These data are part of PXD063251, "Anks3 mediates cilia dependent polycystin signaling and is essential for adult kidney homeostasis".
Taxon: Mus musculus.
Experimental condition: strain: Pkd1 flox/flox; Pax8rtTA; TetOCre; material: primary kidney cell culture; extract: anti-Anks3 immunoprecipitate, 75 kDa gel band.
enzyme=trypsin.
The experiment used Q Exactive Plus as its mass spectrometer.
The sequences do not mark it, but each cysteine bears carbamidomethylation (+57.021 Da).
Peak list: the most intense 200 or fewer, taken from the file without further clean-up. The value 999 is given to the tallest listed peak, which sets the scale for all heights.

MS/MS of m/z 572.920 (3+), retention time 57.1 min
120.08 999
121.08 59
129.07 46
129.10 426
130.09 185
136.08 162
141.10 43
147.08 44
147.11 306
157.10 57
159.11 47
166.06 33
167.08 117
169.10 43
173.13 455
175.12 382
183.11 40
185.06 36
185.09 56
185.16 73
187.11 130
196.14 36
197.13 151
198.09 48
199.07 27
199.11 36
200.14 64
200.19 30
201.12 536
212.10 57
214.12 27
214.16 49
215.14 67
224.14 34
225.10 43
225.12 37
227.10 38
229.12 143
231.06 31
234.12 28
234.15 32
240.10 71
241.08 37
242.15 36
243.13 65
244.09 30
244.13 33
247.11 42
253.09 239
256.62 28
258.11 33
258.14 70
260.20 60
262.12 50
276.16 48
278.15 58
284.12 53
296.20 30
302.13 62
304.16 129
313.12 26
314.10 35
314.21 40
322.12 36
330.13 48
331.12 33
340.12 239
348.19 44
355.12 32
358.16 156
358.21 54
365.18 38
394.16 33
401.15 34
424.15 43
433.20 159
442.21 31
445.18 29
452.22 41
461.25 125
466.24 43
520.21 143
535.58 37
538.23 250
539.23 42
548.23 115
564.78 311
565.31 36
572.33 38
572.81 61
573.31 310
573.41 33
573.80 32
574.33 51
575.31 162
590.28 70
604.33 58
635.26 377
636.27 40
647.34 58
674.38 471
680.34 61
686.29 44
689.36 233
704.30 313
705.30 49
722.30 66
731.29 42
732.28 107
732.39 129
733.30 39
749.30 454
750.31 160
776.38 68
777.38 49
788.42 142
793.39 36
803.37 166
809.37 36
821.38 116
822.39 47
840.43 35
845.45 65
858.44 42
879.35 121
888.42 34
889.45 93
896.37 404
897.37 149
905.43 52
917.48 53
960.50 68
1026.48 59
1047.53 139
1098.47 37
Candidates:
1. DHSPTPSVFNSDEER (confidence 0.99)
Mods: none
Formula: C71H105N21O29
Monoisotopic mass: 1715.7387 Da
Explained intensity: 39%
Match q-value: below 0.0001
Organism: Mus musculus
Ions assigned: imm(F) at 120.08; imm(F) 13C at 121.08; y1 at 175.12; a2 at 225.10; b2 at 253.09; y2 at 304.16; b3-H2O at 322.12; b3 at 340.12; y3 at 433.20; b5-H2O at 520.21; b5 at 538.23; b5 13C at 539.23; y4 at 548.23; y5 at 635.26; y5 13C at 636.27; b7-H2O at 704.30; b7-H2O 13C at 705.30; b7 at 722.30; y6-H2O at 731.29; y6-NH3 at 732.28; y6 at 749.30; y6 13C at 750.31; b8-H2O at 803.37; b8 at 821.38; b8 13C at 822.39; y7-NH3 at 879.35; y7 at 896.37; y7 13C at 897.37